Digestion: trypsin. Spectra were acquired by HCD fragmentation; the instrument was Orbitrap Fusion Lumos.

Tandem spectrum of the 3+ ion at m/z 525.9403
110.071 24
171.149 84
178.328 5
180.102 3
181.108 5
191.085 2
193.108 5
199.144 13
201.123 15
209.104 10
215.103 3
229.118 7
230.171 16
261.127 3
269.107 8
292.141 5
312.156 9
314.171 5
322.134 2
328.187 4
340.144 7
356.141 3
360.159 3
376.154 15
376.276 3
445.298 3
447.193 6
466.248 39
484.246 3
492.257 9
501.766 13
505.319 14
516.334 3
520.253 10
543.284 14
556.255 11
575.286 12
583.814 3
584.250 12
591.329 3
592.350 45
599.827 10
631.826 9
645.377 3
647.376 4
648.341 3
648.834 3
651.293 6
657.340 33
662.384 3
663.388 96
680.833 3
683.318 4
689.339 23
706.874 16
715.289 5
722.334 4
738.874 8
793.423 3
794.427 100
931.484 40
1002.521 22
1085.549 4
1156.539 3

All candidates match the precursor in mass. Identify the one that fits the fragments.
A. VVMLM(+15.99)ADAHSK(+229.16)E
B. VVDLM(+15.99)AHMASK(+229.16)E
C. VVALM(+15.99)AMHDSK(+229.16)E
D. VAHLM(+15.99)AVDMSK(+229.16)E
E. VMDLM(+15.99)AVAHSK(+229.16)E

Option B.

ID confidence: 99%
Fragment ions:
794.427,y(5)
663.388,y(4)
171.149,a(2)
592.350,y(3)
931.484,y(6)
466.248,y(6)(2+)
657.340,y(10)-CH4SO(2+)
110.071,imm(H)
689.339,y(10)(2+)
1002.521,y(7)
230.171,cleaved tag
706.874,y(11)-CH4SO(2+)
201.123,internal DL-CO
376.154,internal DLM(+15.99)
505.319,y(2)
543.284,y(8)-CH4SO(2+)
199.144,b(2)
501.766,y(7)(2+)
575.286,y(8)(2+)
599.827,y(9)-CH4SO(2+)
209.104,internal AH
631.826,y(9)(2+)
269.107,internal HM
738.874,y(11)(2+)
229.118,internal DL
340.144,internal AHM
447.193,internal DLM(+15.99)A
181.108,internal AH-CO
314.171,b(3)
647.376,internal MASK(+229.16)
328.187,internal VDL
645.377,y(4)-H2O
356.141,internal M(+15.99)AH
516.334,internal ASK(+229.16)
445.298,internal SK(+229.16)
261.127,internal LM(+15.99)
215.103,internal VD